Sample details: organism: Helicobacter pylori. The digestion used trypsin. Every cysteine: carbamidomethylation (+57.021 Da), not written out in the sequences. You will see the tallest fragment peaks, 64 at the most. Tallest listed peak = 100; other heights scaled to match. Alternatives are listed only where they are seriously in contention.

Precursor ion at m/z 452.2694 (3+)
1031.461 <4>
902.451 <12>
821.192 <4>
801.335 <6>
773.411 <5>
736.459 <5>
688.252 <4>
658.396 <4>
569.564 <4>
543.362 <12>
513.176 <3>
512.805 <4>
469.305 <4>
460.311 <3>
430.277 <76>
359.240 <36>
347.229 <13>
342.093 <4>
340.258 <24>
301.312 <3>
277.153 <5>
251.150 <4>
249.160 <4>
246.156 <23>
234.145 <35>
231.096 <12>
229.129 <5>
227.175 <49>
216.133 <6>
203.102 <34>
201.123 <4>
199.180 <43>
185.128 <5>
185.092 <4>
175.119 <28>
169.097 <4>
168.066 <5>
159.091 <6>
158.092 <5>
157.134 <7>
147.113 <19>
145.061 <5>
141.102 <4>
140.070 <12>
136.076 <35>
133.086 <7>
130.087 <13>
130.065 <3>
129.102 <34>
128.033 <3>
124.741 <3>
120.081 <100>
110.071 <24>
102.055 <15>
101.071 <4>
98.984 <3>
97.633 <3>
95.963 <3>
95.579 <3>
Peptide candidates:
  ILIIEDDLALAR [99%]
Formula: C61H107N15O19
Theoretical neutral mass: 1353.7868 Da
Precursor error: -0.3 ppm
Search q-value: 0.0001
Precursor neutral mass: 1353.786 Da
Stretches of unproven order: none
Identified fragments:
| m/z | ion |
|---|---|
| 175.119 | y1 |
| 246.156 | y2 |
| 359.240 | y3 |
| 430.277 | y4 |
| 543.362 | y5 |
| 773.411 | y7 |
| 902.451 | y8 |
| 227.175 | b2 |
| 340.258 | b3 |
| 158.092 | y1-NH3 |
| 229.129 | y2-NH3 |
| 199.180 | a2 |
| 469.305 | internal LIIE |
| 102.055 | Imm-E |